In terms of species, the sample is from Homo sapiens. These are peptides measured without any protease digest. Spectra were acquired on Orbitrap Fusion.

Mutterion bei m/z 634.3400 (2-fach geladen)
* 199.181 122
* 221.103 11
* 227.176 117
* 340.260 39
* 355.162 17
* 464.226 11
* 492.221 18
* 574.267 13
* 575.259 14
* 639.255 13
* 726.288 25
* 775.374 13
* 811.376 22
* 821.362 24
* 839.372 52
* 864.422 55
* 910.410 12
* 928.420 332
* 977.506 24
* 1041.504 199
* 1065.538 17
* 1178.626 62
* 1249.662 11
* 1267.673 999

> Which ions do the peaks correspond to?
1267.673 is precursor | 928.420 is y8 | 1041.504 is y9 | 199.181 is a2 | 227.176 is b2 | 1178.626 is b10 | 864.422 is y8-CH4SO | 340.260 is b3 | 726.288 is int PEQHM(ox)S | 977.506 is y9-CH4SO | 492.221 is int PEQH | 1065.538 is b9 | 355.162 is int PEQ | 639.255 is int PEQHM(ox) | 574.267 is y5 | 910.410 is y8-H2O

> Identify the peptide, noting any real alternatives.
LILPEQHM(ox)SLA [confident, 99%]

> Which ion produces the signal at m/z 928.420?
Assignment for m/z 928.420: y8, i.e. the last 8 residues (PEQHMSLA), charge 1+.

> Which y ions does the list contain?
y5, y8 and y9.

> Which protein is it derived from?
Ankyrin repeat and KH domain-containing protein 1 (ANKHD1, Q8IWZ3), residues 1559 to 1569.

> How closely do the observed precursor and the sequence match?
Calculated m/z 634.3394 implies an error of +1.0 ppm.